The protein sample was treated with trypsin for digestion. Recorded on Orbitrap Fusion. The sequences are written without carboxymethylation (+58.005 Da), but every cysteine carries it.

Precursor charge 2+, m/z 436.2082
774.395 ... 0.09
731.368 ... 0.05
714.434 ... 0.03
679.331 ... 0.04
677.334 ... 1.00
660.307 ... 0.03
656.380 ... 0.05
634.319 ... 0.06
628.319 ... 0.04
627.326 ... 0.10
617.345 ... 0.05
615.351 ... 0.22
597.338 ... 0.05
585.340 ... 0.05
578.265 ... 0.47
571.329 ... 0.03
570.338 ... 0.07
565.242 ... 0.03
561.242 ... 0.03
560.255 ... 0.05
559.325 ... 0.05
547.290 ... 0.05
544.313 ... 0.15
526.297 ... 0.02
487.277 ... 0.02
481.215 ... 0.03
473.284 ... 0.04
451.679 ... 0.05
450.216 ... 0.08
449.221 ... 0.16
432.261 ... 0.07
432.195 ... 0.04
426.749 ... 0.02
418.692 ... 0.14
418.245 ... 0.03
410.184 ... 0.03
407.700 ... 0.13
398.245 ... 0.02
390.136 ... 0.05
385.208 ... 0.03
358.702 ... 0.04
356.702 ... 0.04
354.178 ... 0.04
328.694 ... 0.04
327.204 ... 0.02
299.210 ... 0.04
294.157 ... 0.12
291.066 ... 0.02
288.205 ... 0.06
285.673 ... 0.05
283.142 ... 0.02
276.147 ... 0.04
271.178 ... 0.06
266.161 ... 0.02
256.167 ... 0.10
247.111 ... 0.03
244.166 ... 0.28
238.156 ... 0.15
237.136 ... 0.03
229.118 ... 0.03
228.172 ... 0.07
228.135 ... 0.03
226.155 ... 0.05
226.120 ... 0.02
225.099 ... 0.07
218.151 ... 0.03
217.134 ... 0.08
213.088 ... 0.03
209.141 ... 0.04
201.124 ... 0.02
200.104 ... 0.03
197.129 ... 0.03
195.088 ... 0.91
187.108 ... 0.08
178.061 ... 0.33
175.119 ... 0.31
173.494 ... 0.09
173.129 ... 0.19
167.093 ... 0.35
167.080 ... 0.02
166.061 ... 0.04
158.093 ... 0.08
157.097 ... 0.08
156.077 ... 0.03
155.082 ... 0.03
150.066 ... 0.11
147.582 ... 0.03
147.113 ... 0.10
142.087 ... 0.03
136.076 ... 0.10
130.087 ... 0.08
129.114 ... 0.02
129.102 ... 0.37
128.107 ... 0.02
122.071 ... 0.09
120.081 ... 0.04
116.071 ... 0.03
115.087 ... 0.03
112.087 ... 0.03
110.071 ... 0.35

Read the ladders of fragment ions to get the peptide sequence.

The precursor ion at m/z 436.2082 carries charge 2+, so its neutral mass is 870.402 Da.

Starting from water plus a proton (19.018), the y series reads from the C-terminus:
y1 175.119: +156.101 = R
y2 288.205: +113.086 = L/I
y3 449.221: +161.016 = C(+58.01)
y4 578.265: +129.044 = E
y5 677.334: +99.069 = V
Taking the last y ion from MH+ leaves 194.08 = maybe G + H; order not shown

b series, N-terminal residue first, counted from a proton (1.007):
b2 195.088: +194.081 = maybe G + H; order not shown
b3 294.157: +99.069 = V

So far the sequence reads (194.081 Da)VECLR, with masses in place of the unread parts. Leu and Ile weigh the same, so both are written L.

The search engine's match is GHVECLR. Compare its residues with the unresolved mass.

GH weighs 194.080, for the gap of 194.081.
Its calculated mass is 870.402 Da, and the precursor gives 870.402.

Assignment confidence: high, 99%
Fragment matches: {"immonium H": 110.071, "immonium R-17": 112.087, "immonium R": 129.114, "y1-17": 158.093, "a2": 167.093, "y1": 175.119, "b2": 195.088, "internal VE-28": 201.124, "internal HV-28": 209.141, "internal VE": 229.118, "internal HV": 237.136, "a3": 266.161, "y2-17": 271.178, "b3-18": 276.147, "y2": 288.205, "internal EC": 291.066, "b3": 294.157, "internal VEC": 390.136, "y6^2+": 407.700, "y3-17": 432.195, "y3": 449.221, "y4-18": 560.255, "y4-17": 561.242, "y4": 578.265, "y5-17": 660.307, "y5": 677.334}